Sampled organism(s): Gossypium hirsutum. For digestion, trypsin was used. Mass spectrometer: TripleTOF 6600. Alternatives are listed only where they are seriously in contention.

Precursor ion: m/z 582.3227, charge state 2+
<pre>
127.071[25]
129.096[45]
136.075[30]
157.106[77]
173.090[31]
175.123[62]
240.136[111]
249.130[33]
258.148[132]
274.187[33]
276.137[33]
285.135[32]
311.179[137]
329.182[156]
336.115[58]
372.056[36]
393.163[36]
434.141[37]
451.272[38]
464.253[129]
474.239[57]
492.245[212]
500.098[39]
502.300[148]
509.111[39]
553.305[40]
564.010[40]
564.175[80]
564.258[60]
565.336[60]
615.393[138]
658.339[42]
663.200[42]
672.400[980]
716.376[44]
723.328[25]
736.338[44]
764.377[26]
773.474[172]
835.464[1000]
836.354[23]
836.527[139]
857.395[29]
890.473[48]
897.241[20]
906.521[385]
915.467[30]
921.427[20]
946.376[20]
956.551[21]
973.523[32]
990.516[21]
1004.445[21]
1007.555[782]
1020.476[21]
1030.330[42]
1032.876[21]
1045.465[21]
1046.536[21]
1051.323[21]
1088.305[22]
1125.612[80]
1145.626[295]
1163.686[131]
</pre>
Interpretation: GVTAYGLDLVR (99%)
PTMs: none
Intensity explained: 64%
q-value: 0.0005
Measured neutral mass: 1162.631 Da
Residues whose order the peaks leave open: G1-V2, D8-L9, V10-R11
Interpreted peaks:
m/z 835.464: y7
m/z 672.400: y6
m/z 1007.555: y9
m/z 906.521: y8
m/z 492.245: b5
m/z 329.182: b4
m/z 502.300: y4
m/z 615.393: y5
m/z 258.148: b3
m/z 464.253: a5
m/z 240.136: b3-H2O
m/z 474.239: b5-H2O
m/z 890.473: b9
m/z 274.187: y2
m/z 136.075: immonium Y
m/z 990.516: y9-NH3